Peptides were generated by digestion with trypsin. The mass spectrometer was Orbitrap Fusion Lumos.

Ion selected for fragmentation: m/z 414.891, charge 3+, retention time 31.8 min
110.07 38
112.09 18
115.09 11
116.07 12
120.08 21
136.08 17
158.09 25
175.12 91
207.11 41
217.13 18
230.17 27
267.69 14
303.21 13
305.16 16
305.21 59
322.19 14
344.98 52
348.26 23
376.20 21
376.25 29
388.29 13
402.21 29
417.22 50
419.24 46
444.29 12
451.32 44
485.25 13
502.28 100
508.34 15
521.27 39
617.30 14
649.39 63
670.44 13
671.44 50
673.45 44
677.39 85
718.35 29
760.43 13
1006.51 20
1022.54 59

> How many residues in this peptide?
Peptide length = 7 residues.

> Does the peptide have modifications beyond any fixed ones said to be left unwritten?
Yes, a TMTpro tag on the N-terminus and oxidation on M4.

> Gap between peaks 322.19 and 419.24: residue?
The two peaks differ by 97.05; this matches proline (P), residue mass 97.05.

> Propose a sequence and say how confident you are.
[TMTpro]-RTDM[Oxidation]PFR - 0.99

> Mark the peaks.
175.12 is y1 | 322.19 is y2 | 419.24 is y3 | 677.39 is b3 | 158.09 is y1-NH3 | 305.16 is y2-NH3 | 402.21 is y3-NH3 | 502.28 is y4-CH4SO | 617.30 is y5-CH4SO | 718.35 is y6-CH4SO | 760.43 is b4-CH4SO | 649.39 is a3 | 112.09 is Imm-R-NH3 | 120.08 is Imm-F | 305.21 is tag ion